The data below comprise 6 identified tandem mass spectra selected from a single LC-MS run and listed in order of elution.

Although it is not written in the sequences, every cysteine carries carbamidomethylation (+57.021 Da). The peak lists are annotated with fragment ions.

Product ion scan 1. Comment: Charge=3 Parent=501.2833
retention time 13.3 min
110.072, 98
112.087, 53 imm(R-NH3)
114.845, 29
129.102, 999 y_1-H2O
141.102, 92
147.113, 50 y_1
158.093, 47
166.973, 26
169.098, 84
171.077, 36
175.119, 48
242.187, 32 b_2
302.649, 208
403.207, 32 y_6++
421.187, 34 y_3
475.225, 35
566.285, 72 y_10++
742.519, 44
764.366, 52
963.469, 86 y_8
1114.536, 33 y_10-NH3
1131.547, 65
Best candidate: LKKPASAIRDCNK via the M+1 peak
Probability correct: 0.99
Competing matches: nothing close
Calculated monoisotopic mass: 1499.8242 Da
Protein match: Mitochondrial import receptor subunit tom34 (EmuJ_000887500, A0A068Y8X6)
Taxon: Echinococcus multilocularis
Stretches of unproven order: L1-K2, P4-A5, S6-A7, I8-D10, C11-N12

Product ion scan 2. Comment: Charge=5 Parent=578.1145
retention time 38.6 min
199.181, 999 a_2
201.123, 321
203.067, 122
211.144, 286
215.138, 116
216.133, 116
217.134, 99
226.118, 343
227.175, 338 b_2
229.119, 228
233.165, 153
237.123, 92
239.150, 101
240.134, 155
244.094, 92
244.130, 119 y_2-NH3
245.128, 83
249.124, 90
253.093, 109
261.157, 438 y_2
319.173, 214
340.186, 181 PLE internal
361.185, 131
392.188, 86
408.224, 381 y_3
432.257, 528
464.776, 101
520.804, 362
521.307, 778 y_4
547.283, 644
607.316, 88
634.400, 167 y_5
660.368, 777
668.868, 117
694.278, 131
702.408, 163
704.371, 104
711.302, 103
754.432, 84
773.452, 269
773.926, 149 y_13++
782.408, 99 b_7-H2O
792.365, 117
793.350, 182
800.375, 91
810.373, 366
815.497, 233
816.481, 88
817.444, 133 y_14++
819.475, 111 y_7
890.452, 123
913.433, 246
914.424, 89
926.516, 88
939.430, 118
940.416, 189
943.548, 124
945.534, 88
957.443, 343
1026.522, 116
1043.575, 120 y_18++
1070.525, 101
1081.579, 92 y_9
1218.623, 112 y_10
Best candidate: LLDSDQKPLEISISKHDFGQILFNK via the M+1 peak
Probability correct: 0.90
Competing matches: nothing close
Calculated monoisotopic mass: 2884.5335 Da
Protein match: FERM domain containing protein 3 (EmuJ_000890800, A0A068YG04)
Taxon: Echinococcus multilocularis
Stretches of unproven order: D3-K7, P8-I11, I13-K15, D17-F18, G19-Q20, N24-K25

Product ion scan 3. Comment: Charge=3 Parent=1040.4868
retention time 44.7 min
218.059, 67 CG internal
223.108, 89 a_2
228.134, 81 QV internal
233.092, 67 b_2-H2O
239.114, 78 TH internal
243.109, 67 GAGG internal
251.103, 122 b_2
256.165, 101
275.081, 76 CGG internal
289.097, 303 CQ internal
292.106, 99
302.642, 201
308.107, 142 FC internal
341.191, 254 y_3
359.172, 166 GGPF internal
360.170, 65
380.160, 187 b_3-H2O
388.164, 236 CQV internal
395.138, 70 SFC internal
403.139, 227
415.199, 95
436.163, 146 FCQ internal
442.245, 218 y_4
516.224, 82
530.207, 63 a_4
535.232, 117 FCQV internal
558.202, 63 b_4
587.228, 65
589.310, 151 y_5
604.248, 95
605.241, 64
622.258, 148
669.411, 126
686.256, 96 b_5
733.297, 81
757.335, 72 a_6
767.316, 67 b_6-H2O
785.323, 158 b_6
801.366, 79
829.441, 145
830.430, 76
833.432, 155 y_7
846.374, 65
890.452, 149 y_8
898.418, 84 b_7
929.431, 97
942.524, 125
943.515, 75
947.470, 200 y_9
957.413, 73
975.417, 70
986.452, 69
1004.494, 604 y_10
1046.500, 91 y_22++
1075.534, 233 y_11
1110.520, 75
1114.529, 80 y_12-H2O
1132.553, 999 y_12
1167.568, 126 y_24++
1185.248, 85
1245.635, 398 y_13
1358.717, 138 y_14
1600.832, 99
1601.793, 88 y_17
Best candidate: YSFCQVIESSGVCGGQ[Deamidated]LLGAGGGPFFTHGK via the M+1 peak
Probability correct: 0.85
Competing matches: nothing close
Calculated monoisotopic mass: 3117.4324 Da
Protein match: Ester hydrolase C11orf54 (EmuJ_000699900, A0A068Y3Y1)
Taxon: Echinococcus multilocularis
Stretches of unproven order: Y1-S2, F3-C4, S9-C13, G14-Q16, P24-F25, H28-K30

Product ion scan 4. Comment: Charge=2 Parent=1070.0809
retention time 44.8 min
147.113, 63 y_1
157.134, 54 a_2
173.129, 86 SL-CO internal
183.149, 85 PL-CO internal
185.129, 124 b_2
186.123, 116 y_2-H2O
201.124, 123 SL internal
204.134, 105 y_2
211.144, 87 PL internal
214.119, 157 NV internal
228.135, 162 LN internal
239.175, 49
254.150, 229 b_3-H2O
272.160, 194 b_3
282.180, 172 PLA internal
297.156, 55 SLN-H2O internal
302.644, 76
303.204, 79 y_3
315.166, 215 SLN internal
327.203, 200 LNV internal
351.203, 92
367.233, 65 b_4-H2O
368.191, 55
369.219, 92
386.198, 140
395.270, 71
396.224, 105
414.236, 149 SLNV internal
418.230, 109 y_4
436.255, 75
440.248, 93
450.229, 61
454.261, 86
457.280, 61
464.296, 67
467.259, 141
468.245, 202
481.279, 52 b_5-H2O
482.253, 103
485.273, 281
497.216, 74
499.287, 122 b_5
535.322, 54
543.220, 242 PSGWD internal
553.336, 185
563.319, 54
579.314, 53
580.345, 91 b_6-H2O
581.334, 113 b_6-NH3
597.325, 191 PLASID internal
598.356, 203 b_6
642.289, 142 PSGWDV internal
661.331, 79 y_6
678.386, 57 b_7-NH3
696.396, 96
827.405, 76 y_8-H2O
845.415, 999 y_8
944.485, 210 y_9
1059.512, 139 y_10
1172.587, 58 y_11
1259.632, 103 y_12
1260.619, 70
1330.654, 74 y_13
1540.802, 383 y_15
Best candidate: IASLNVPLASIDVPSGWDVGK via the M+1 peak
Probability correct: 0.99
Competing matches: nothing close
Calculated monoisotopic mass: 2137.1419 Da
Stretches of unproven order: I1-A2, L4-N5, P7-L8, P14-S15, G16-W17

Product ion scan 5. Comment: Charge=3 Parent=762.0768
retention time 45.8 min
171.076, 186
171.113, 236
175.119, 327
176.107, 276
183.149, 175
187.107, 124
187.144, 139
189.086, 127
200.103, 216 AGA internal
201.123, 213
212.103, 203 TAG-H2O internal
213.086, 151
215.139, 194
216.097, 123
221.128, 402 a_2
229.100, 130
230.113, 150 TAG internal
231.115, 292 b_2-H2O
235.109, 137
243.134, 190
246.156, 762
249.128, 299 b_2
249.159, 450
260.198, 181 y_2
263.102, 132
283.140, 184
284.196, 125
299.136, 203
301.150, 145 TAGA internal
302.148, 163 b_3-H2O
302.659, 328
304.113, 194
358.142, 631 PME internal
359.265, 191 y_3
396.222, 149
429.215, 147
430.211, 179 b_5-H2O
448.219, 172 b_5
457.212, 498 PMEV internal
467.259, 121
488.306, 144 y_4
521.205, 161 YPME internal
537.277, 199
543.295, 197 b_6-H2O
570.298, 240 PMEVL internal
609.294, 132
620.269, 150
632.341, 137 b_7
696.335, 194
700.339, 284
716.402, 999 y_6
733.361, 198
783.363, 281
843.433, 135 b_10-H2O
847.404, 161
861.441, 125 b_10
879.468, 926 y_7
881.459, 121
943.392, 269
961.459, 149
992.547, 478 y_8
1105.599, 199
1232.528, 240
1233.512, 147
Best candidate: FTAGALAGATSQTLIYPMEVLK via the M+2 peak
Probability correct: 0.90
Competing matches: nothing close
Calculated monoisotopic mass: 2281.2028 Da
Protein match: Calcium binding mitochondrial carrier protein (EmuJ_001045600, A0A068YDT2)
Taxon: Echinococcus multilocularis
Stretches of unproven order: F1-T2, A3-A5, L6-A7, G8-T10, S11-L14, P17-M18, L21-K22

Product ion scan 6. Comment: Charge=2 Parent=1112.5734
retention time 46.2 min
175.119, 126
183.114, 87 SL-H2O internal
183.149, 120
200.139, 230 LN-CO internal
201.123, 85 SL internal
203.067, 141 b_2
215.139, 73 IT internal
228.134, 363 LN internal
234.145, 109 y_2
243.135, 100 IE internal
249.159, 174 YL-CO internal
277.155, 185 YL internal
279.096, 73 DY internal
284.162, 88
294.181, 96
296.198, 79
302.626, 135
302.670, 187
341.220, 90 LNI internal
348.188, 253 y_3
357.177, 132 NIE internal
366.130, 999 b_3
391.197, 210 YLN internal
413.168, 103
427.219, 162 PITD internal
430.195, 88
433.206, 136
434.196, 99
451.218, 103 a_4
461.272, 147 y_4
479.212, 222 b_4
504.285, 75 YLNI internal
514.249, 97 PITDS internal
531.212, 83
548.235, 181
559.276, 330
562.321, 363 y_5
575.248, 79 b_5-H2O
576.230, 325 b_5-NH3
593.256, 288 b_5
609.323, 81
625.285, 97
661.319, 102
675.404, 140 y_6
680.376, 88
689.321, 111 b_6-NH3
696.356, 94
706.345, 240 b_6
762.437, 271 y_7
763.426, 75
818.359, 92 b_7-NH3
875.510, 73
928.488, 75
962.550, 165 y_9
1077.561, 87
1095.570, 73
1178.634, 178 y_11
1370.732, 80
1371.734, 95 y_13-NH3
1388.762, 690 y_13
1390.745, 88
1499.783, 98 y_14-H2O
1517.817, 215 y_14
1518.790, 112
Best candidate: SDYLNIEPITDSLSLTLNSK via the M+1 peak
Probability correct: 0.99
Competing matches: nothing close
Calculated monoisotopic mass: 2222.1318 Da
Protein match: Diphosphomevalonate decarboxylase (A0A068Y5N0)
Taxon: Echinococcus multilocularis
Stretches of unproven order: S1-D2, P8-I9, T10-D11, S12-L13, S19-K20

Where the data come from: The analysed material came from Echinococcus multilocularis. Sample conditions: material: metacestode vesicle tissue; method: nanoLC C18, Q Exactive, data-dependent label-free. Protein digestion was performed with trypsin. Fragmentation | HCD.